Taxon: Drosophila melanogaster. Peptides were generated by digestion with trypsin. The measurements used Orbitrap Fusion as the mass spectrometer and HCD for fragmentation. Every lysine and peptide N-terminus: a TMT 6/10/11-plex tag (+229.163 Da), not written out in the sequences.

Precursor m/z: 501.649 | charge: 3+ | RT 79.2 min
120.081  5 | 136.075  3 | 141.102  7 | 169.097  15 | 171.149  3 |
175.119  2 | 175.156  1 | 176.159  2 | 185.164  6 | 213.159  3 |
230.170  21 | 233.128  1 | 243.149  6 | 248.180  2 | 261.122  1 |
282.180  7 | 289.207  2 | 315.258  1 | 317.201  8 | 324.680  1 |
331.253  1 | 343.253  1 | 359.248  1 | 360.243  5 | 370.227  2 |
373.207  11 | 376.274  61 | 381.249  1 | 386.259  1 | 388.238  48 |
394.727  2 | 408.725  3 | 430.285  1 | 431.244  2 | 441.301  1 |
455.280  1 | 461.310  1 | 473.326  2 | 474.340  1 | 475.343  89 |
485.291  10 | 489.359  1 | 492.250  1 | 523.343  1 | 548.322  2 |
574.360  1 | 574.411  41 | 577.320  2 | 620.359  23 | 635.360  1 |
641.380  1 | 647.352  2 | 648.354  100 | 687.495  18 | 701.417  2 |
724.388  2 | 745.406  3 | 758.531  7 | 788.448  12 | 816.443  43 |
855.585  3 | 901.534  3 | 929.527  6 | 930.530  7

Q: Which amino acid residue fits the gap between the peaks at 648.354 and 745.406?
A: The gap equals 97.052 and corresponds to proline (P), which has a residue mass of 97.053.

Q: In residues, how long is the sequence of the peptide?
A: Length: 10 residues.

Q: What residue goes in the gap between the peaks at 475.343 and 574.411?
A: A residue mass of 99.068, that of valine (V), matches the observed gap of 99.068.

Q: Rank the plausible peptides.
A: SAPYPALVVK
Conf.: 0.99

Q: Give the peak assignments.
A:
648.354	b4
475.343	y2
376.274	y1
388.238	b2
816.443	b6
574.411	y3
620.359	a4
230.170	cleaved tag
687.495	y4
169.097	int AP
788.448	a6
485.291	b3
317.201	b1
758.531	y5
141.102	int AP-CO
282.180	int PAL
185.164	int LV-CO
929.527	b7
360.243	a2
855.585	y6
136.075	immonium Y
901.534	a7
745.406	b5
213.159	int LV
370.227	b2-H2O
289.207	a1
261.122	int PY
381.249	int PALV
233.128	int PY-CO
359.248	y1-NH3

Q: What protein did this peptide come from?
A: Trifunctional purine biosynthetic protein adenosine-3 (Gart, P00967), residues 142 to 151; it is shared, with other genes numbering 1.

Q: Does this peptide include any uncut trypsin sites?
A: No missed sites.

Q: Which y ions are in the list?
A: y1, y2, y3, y4, y5 and y6.

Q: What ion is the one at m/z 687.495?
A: The m/z 687.495 peak is y4, meaning the last 4 residues (LVVK), charge 1+.